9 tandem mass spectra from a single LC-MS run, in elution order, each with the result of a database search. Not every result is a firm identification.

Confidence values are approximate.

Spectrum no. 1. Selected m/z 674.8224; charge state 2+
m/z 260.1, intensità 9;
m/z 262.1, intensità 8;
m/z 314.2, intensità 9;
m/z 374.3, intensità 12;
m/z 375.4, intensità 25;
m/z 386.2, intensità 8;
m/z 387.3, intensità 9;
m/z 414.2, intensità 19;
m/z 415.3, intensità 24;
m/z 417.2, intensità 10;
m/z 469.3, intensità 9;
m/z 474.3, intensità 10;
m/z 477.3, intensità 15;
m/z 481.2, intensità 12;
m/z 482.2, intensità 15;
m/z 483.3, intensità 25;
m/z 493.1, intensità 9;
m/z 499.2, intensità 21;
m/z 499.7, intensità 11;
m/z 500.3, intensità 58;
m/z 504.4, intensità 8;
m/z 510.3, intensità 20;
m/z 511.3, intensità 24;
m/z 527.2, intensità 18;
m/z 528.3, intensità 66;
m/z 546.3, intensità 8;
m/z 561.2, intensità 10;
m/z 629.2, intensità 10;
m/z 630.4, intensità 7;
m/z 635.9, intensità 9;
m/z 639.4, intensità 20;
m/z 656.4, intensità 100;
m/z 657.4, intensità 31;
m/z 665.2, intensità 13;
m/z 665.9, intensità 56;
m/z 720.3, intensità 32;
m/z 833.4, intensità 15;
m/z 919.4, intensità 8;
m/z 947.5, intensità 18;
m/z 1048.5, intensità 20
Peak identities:
| m/z | ion |
|---|---|
| 262.1 | y2 |
| 374.3 | a5 |
| 417.2 | y7^2 |
| 474.3 | y8^2 |
| 477.3 | y4 |
| 499.2 | b6-NH3 |
| 629.2 | b7 |
| 639.4 | y12^2 |
| 665.9 | precursor-H2O^2 |
| 720.3 | y6 |
| 833.4 | y7 |
| 947.5 | y8 |
| 1048.5 | y9 |
Putative IDs:
  ATGATNLNEQSSR - secure, 99%
Mass error: -5.6 ppm
Precursor neutral mass: 1347.630 Da

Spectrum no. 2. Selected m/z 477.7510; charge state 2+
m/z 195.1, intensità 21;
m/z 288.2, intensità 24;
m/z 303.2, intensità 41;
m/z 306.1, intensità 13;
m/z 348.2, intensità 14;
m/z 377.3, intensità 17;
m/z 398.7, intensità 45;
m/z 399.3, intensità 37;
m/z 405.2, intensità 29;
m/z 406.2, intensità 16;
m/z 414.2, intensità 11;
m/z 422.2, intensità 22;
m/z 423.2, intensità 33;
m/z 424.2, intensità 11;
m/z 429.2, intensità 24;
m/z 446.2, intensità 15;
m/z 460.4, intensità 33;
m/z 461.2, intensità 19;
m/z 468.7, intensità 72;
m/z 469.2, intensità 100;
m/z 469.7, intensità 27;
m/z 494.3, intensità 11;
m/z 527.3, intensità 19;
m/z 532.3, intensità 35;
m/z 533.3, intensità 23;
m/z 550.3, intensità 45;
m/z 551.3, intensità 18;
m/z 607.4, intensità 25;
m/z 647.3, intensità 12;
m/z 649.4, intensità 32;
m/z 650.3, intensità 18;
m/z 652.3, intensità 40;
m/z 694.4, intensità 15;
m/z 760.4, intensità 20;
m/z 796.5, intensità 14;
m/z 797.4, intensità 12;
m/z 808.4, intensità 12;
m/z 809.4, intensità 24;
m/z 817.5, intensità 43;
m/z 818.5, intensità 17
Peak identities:
| m/z | ion |
|---|---|
| 195.1 | b2 |
| 348.2 | y3 |
| 405.2 | b4-H2O |
| 423.2 | b4 |
| 424.2 | b4 13C |
| 469.2 | precursor-H2O^2 |
| 494.3 | b5 |
| 532.3 | y5 |
| 607.4 | b6 |
| 647.3 | y6 |
| 694.4 | b7 |
| 760.4 | y7 |
| 808.4 | b8 |
| 817.5 | y8 |
| 818.5 | y8 13C |
Putative IDs:
  HGIDALSNK - secure, 99%
Mass error: -5.9 ppm
Precursor neutral mass: 953.487 Da

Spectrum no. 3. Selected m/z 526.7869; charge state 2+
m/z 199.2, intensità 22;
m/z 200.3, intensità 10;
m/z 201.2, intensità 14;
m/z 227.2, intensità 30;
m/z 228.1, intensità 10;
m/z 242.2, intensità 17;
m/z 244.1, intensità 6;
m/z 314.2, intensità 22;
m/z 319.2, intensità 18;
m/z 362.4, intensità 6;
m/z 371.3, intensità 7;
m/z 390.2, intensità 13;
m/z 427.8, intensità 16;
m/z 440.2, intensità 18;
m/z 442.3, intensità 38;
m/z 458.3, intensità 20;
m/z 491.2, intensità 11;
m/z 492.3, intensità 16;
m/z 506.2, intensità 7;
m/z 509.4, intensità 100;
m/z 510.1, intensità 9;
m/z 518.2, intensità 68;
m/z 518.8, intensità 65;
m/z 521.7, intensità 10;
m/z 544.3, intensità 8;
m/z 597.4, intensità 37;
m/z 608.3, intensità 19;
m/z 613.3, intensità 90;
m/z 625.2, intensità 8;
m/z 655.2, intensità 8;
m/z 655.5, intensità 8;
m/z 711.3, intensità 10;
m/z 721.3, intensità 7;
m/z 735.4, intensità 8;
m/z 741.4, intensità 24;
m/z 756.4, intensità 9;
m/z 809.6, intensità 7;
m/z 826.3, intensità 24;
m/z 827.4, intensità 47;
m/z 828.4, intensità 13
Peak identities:
| m/z | ion |
|---|---|
| 199.2 | a2 |
| 227.2 | b2 |
| 244.1 | y2-H2O |
| 319.2 | y3 |
| 371.3 | a4 |
| 390.2 | y4 |
| 491.2 | y5 |
| 518.2 | precursor-H2O^2 |
| 544.3 | b5-H2O |
| 826.3 | y8 |
Putative IDs:
  LLATYTAGSR - probable, 90%
Mass error: -6.6 ppm
Precursor neutral mass: 1051.559 Da

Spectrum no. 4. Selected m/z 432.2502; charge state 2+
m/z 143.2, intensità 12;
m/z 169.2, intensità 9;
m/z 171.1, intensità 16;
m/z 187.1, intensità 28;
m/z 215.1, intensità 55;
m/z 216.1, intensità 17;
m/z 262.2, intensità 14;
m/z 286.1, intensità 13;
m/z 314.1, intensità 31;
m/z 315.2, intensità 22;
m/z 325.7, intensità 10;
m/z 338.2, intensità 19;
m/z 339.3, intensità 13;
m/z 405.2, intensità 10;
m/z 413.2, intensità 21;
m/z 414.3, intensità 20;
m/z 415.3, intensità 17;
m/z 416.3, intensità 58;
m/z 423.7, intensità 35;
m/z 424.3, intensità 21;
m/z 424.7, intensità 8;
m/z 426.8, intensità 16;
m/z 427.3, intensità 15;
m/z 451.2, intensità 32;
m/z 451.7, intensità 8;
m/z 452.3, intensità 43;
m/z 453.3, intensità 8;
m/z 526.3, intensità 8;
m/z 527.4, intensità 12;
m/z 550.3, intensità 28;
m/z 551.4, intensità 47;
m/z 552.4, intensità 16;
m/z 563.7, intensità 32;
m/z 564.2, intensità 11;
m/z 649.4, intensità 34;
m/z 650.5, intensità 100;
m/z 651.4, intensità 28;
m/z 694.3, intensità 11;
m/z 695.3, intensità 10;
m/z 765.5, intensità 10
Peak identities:
| m/z | ion |
|---|---|
| 187.1 | a2 |
| 215.1 | b2 |
| 286.1 | a3 |
| 314.1 | b3 |
| 338.2 | y2 |
| 413.2 | b4 |
| 451.2 | y3 |
| 526.3 | b5 |
| 550.3 | y4 |
| 649.4 | y5 |
Putative IDs:
  VDVVLYR - secure, 98%
Mass error: -6.3 ppm
Precursor neutral mass: 862.486 Da

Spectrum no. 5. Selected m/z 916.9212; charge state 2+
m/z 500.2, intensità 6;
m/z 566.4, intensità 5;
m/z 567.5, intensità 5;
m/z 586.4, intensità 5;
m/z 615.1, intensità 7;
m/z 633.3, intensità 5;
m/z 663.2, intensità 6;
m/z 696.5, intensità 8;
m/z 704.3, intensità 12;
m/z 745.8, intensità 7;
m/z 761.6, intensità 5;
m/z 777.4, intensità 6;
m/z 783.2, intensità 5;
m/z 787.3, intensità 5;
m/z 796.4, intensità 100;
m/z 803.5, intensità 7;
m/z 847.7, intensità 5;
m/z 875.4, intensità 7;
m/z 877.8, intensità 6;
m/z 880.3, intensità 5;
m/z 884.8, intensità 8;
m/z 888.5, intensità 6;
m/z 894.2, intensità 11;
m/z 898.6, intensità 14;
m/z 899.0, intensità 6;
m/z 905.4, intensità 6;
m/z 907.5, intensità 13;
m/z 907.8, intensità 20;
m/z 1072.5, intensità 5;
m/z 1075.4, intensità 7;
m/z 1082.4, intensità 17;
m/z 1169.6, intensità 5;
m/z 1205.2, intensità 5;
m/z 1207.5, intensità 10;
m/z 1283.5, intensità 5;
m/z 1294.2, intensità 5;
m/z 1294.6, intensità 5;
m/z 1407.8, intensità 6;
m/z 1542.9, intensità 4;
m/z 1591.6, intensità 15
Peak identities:
| m/z | ion |
|---|---|
| 633.3 | y7 |
| 704.3 | y8 |
| 796.4 | y16^2 |
| 803.5 | y9 |
| 907.8 | precursor-H2O^2 |
| 1075.4 | y11-NH3 |
| 1207.5 | y12 |
| 1294.6 | y13 |
| 1407.8 | y14 |
| 1591.6 | y16 |
Putative IDs:
  LQPSLSDC[Carbamidomethyl]EVASGADGAR - probable, 90%
Mass error: -5.0 ppm
Precursor neutral mass: 1831.828 Da

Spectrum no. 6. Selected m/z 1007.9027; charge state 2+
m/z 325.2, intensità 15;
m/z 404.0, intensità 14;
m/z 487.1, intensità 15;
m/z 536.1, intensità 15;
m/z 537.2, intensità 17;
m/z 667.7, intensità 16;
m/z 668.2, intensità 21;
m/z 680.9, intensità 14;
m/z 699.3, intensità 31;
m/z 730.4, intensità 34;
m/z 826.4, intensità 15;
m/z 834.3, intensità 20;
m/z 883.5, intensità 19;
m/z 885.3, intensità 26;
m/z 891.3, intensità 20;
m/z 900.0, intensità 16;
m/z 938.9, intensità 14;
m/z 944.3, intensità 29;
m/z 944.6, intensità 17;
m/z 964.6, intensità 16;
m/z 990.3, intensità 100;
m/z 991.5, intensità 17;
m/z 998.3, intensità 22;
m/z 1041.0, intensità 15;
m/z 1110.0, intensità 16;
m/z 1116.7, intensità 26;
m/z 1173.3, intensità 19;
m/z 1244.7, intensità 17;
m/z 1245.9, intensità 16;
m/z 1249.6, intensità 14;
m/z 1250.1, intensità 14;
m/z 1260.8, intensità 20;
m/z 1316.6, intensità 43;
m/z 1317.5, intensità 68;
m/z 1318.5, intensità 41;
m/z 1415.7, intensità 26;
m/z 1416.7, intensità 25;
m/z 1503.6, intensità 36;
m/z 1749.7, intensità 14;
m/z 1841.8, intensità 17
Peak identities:
| m/z | ion |
|---|---|
| 699.3 | b6 |
| 826.4 | b8-NH3 |
| 891.3 | y16^2 |
| 998.3 | y8 |
| 1316.6 | y12 |
| 1415.7 | y13 |
| 1416.7 | y13 13C |
Putative IDs:
  YAYDSVGSSSNGC[Carbamidomethyl]SEEFR - probable, 90%
Mass error: -5.1 ppm
Precursor neutral mass: 2013.791 Da

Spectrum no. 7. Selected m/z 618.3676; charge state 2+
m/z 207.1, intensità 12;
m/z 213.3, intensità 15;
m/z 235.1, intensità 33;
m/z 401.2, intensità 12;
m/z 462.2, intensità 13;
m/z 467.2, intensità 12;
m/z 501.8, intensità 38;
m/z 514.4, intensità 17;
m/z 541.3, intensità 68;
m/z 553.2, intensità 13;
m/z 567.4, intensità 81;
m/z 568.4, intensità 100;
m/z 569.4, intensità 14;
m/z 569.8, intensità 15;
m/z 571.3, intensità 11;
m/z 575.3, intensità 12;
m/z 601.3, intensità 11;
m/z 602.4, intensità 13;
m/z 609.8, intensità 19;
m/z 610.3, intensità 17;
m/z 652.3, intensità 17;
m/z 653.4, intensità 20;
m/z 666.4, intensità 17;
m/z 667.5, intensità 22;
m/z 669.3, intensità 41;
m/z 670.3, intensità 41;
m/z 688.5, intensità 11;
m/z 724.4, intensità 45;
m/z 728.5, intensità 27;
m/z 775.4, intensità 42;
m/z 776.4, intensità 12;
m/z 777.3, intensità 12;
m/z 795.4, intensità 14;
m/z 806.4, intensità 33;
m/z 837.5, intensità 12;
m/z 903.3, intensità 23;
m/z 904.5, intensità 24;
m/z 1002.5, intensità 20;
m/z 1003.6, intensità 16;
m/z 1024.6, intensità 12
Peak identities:
| m/z | ion |
|---|---|
| 213.3 | b2 |
| 553.2 | b6-NH3 |
| 567.4 | y5 |
| 652.3 | b7-NH3 |
| 666.4 | y6 |
| 669.3 | b7 |
Putative IDs:
  IVNDGAVPPLIK - probable, 90%
Mass error: -6.4 ppm
Precursor neutral mass: 1234.721 Da

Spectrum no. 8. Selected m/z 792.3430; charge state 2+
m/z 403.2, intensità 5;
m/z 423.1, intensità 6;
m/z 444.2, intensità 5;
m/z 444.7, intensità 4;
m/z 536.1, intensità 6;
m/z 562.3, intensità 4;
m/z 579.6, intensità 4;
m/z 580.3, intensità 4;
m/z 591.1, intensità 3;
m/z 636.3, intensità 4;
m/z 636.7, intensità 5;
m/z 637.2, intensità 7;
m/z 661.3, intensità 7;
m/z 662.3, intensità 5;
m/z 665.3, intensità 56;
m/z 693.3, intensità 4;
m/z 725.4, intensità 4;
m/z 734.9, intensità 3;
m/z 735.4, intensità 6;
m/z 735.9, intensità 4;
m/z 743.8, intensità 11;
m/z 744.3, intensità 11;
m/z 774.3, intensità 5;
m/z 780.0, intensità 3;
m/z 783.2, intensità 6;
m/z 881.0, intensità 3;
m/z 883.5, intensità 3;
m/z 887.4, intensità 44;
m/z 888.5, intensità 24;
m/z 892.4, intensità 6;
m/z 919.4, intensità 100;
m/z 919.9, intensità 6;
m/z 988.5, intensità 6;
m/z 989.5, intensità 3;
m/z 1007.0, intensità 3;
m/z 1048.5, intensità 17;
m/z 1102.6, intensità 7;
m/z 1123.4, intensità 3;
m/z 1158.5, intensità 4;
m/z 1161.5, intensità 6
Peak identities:
| m/z | ion |
|---|---|
| 423.1 | y3 |
| 735.4 | y11^2 |
| 919.4 | y7-H2O |
| 1048.5 | y8-H2O |
| 1161.5 | b9 |
Putative IDs:
  NC[Carbamidomethyl]SREERNDFEK - uncertain, 60%
Precursor neutral mass: 1582.671 Da

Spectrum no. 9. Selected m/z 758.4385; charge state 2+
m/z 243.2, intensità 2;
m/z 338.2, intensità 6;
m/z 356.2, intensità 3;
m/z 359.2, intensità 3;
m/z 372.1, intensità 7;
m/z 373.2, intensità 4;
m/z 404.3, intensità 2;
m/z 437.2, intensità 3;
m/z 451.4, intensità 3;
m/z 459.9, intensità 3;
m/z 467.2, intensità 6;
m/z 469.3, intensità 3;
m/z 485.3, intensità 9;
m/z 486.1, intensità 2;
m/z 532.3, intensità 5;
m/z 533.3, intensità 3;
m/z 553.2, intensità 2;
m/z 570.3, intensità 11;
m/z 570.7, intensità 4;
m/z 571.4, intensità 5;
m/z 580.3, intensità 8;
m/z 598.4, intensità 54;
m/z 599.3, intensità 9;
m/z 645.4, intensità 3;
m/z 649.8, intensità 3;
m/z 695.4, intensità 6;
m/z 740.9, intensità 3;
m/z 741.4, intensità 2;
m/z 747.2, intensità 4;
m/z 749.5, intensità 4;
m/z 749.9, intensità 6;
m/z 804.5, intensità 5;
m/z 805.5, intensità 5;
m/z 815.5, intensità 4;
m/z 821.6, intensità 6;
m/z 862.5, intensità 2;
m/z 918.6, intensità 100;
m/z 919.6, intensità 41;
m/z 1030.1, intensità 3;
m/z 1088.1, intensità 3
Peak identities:
| m/z | ion |
|---|---|
| 338.2 | b3-H2O |
| 356.2 | b3 |
| 459.9 | y8^2 |
| 467.2 | b4-H2O |
| 485.3 | b4 |
| 486.1 | b4 13C |
| 570.3 | a5 |
| 580.3 | b5-H2O |
| 598.4 | b5 |
| 599.3 | b5 13C |
| 645.4 | y11^2 |
| 695.4 | b6 |
| 749.5 | precursor-H2O^2 |
| 804.5 | y7-NH3 |
| 821.6 | y7 |
| 918.6 | y8 |
| 919.6 | y8 13C |
Putative IDs:
  LLEELPPPPELLR - probable, 90%
Mass error: -5.5 ppm
Precursor neutral mass: 1514.862 Da

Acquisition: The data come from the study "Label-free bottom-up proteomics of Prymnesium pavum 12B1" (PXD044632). Species of origin: Prymnesium parvum. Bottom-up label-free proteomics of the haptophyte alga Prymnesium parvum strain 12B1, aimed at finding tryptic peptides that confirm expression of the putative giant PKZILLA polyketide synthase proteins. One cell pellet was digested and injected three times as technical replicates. Recorded for this sample: strain: 12B1; material: lyophilized cell pellet; extract: tryptic peptides (urea/SDS lysate). For digestion, trypsin was used. Peptides were fragmented with CID and the spectra were recorded on Orbitrap Fusion. Fragments were measured at unit resolution, so match them within 0.5 m/z.